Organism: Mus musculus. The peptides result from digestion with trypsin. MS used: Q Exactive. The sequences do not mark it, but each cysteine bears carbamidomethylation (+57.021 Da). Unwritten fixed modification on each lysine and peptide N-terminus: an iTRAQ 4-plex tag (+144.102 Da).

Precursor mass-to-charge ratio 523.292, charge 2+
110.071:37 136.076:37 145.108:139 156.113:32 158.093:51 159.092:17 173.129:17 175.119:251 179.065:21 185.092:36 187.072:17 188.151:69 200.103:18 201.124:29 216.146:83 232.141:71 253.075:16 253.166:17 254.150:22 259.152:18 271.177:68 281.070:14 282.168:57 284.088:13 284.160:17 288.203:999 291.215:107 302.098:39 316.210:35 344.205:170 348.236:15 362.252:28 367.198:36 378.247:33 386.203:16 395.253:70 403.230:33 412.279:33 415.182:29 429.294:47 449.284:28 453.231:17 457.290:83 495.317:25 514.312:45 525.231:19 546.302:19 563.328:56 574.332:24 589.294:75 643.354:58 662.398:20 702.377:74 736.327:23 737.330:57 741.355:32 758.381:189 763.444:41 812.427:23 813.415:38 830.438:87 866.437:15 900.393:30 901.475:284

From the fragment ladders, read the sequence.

The neutral mass is 1044.569 Da for the 2+ precursor at m/z 523.292.

y series | from C-terminus | start H2O + H+ (19.018):
y1 175.119: +156.101 = R
y2 288.203: +113.084 = L/I
y3 403.230: +115.027 = D
y ion 589.294: +186.064 = a gap, perhaps W, or A + D, or E + G
y ion 702.377: +113.083 = L/I
y ion 830.438: +128.061 = Q
How far from the last y ion to MH+? 215.14 = A with the terminal +144.10

b ladder, starting at 1.007 for a proton, read from the N-terminus:
b1 216.146: +215.139 = A with the terminal +144.10
b2 344.205: +128.059 = Q
b3 457.290: +113.085 = L/I
b4 514.312: +57.022 = G
b5 643.354: +129.042 = E
b6 758.381: +115.027 = D
Delta (MH+ - H2O - last b): 269.19 = a gap, perhaps L/I + R

Calculated mass 1044.569 Da; matched peptide AQLGEDIR. The mass differences alone cannot distinguish L from I.

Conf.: very high
Labelled peaks:
- 288.203: y2
- 175.119: y1
- 758.381: b6
- 344.205: b2
- 145.108: tag ion
- 830.438: y7
- 216.146: b1
- 457.290: b3
- 589.294: y5
- 702.377: y6
- 188.151: a1
- 271.177: y2-NH3
- 643.354: b5
- 158.093: y1-NH3
- 429.294: a3
- 514.312: b4
- 302.098: internal GED
- 813.415: y7-NH3
- 316.210: a2
- 403.230: y3
- 741.355: b6-NH3
- 415.182: internal LGED
- 812.427: y7-H2O
- 187.072: internal GE
- 386.203: y3-NH3
- 284.088: internal GED-H2O